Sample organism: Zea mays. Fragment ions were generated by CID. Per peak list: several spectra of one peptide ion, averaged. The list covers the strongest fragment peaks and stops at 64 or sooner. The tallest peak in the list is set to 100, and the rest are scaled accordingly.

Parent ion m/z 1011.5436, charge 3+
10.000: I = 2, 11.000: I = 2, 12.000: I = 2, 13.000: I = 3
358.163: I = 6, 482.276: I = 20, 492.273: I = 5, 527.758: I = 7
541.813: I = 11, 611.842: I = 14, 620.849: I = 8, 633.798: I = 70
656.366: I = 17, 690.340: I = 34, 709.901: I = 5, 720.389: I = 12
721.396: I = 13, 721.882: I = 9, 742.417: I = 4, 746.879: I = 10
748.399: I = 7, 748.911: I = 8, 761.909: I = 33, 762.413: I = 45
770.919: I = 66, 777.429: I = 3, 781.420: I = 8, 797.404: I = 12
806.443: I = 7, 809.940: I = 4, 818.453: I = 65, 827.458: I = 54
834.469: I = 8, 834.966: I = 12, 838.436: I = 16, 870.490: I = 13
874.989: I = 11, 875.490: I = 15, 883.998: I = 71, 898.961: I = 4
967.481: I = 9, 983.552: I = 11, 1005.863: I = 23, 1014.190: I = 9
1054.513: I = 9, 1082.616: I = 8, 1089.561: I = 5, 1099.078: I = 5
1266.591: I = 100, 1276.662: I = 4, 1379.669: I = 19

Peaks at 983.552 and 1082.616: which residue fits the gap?
Here the gap is 99.064, a match for valine (V) with its residue mass of 99.068.

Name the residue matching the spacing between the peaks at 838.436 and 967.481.
The gap comes to 129.045. The residue that fits is glutamate (E), residue mass 129.043.

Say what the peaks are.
{"internal-SAAQ": 358.16, "y10²⁺": 527.76, "b9²⁺": 541.81, "b11-H2O²⁺": 611.84, "b11²⁺": 620.85, "y12²⁺": 633.80, "b12²⁺": 656.37, "y13²⁺": 690.34, "b13²⁺": 720.39, "b6": 742.42, "y14²⁺": 746.88, "b14-H2O²⁺": 761.91, "b14-H2O²⁺ M+1": 762.41, "b14²⁺": 770.92, "y7": 781.42, "y15²⁺": 797.40, "b15-H2O²⁺": 818.45, "b15²⁺": 827.46, "y8": 838.44, "b16-H2O²⁺": 874.99, "b16-NH3²⁺": 875.49, "b16²⁺": 884.00, "y9": 967.48, "b8": 983.55, "y10": 1054.51, "b9": 1082.62, "b20-NH3²⁺": 1089.56, "y12": 1266.59, "y13": 1379.67}

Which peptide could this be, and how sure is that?
VERPLFQLVSAAQTILPDSEGAIDGHLR (99%)

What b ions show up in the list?
b6, b8, b9, b11, b12, b13, b14, b15 and b16.

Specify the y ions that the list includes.
y7, y8, y9, y10, y12, y13, y14 and y15.

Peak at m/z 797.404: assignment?
The signal at m/z 797.404 corresponds to y15²⁺, namely the last 15 residues (TILPDSEGAIDGHLR), charge 2+.